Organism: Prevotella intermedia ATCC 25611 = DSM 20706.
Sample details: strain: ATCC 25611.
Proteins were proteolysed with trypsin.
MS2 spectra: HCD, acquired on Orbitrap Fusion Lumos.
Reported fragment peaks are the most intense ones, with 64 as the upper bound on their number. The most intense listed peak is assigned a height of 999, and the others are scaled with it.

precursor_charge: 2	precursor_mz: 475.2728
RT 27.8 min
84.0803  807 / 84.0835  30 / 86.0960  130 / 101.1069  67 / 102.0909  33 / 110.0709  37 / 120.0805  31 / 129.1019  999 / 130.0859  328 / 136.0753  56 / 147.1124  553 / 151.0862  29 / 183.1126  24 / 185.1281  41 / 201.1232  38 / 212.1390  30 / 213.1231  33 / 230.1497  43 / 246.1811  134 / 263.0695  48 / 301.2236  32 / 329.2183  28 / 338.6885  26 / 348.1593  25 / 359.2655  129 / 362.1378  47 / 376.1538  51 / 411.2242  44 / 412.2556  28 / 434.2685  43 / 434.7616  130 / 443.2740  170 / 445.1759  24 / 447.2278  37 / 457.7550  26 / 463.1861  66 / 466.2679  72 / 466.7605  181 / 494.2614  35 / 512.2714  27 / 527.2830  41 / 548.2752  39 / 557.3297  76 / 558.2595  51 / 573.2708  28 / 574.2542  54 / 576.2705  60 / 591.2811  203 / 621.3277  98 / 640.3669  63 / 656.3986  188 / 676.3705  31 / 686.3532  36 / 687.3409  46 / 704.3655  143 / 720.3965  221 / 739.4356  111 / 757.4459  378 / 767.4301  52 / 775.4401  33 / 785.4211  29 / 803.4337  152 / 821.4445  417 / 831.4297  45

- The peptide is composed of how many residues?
  The peptide has 8 residues.

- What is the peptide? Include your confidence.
  KTVM[+15.9949]DLVK
Confidence in the match: confident
Competing matches: none close

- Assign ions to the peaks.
  147.1124 y1
246.1811 y2
359.2655 y3
621.3277 y5
720.3965 y6
821.4445 y7
411.2242 y7^2
230.1497 b2
329.2183 b3
591.2811 b5
704.3655 b6
803.4337 b7
129.1019 y1-18
130.0859 y1-17
557.3297 y5-64
656.3986 y6-64
757.4459 y7-64
212.1390 b2-18
213.1231 b2-17
412.2556 b4-64
527.2830 b5-64
573.2708 b5-18
574.2542 b5-17
640.3669 b6-64
686.3532 b6-18
687.3409 b6-17
739.4356 b7-64
785.4211 b7-18
101.1069 a1
301.2236 a3
676.3705 a6
775.4401 a7
443.2740 parent-64^2
466.2679 parent-18^2
466.7605 parent-17^2
183.1126 int. TV-18
201.1232 int. TV
263.0695 int. M[+15.9949]D
348.1593 int. TVM[+15.9949]
362.1378 int. VM[+15.9949]D
376.1538 int. M[+15.9949]DL
463.1861 int. TVM[+15.9949]D
84.0803 imm. K-17
86.0960 imm. L/I